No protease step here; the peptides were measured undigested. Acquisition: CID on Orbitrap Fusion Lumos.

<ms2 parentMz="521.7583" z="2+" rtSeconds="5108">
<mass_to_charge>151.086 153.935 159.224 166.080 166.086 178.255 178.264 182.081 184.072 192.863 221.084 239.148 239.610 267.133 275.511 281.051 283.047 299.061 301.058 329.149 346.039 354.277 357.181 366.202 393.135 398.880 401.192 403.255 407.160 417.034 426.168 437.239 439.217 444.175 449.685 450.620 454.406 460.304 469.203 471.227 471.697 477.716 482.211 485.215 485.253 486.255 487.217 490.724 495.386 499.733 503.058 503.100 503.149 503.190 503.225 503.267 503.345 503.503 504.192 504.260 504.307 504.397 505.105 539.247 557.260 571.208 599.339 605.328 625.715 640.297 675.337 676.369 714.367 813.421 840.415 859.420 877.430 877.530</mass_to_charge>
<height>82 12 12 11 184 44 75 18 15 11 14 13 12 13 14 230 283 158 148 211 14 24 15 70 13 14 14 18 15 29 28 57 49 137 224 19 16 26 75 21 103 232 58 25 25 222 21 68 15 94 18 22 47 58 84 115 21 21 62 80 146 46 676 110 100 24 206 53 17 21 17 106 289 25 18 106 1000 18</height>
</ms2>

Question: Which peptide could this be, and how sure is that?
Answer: TPTSVLDYF (very strong, 99%)

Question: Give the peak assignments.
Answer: 166.086 (y1), 329.149 (y2), 444.175 (y3), 557.260 (y4), 486.255 (b5), 599.339 (b6), 714.367 (b7), 877.430 (b8), 426.168 (y3-H2O), 539.247 (y4-H2O), 859.420 (b8-H2O)

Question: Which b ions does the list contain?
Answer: b5, b6, b7 and b8.

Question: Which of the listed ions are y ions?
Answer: y1, y2, y3 and y4.

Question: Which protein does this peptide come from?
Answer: Replication factor C subunit 1 (RFC1, P35251), residues 161 to 169.

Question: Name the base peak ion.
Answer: m/z 877.430 is b8: the first 8 residues (TPTSVLDY), charge 1+.